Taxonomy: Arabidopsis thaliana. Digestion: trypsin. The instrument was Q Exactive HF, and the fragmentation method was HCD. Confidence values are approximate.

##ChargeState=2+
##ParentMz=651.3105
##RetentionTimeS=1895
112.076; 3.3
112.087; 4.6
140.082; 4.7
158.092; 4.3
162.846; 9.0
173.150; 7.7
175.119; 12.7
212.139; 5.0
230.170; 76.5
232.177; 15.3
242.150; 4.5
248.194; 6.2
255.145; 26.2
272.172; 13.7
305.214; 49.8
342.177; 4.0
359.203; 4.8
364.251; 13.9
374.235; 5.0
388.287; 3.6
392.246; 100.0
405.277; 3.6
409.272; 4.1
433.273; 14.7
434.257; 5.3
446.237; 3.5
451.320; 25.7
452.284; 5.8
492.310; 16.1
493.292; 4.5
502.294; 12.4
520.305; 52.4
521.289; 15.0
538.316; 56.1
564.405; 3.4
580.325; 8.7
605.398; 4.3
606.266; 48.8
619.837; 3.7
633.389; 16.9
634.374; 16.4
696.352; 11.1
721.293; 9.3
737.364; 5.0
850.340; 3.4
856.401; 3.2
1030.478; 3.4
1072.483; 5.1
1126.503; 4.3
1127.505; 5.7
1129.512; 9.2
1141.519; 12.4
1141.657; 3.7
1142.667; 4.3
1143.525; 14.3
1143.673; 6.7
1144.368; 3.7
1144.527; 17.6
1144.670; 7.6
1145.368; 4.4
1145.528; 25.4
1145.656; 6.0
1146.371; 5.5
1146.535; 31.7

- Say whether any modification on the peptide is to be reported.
  Affirmative: a TMTpro tag on the N-terminus and carbamidomethylation on C4.

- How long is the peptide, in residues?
  The peptide has 8 residues.

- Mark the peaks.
  175.12 = y1; 272.17 = y2; 359.20 = y3; 446.24 = y4; 606.27 = y5; 721.29 = y6; 850.34 = y7; 452.28 = b1; 696.35 = b3; 1127.51 = b7; 158.09 = y1-NH3; 255.15 = y2-NH3; 342.18 = y3-NH3; 112.09 = immonium R-NH3; 305.21 = whole tag

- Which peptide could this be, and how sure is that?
  (+304.21)-FEDC(+57.02)SSPR
Confidence: 0.99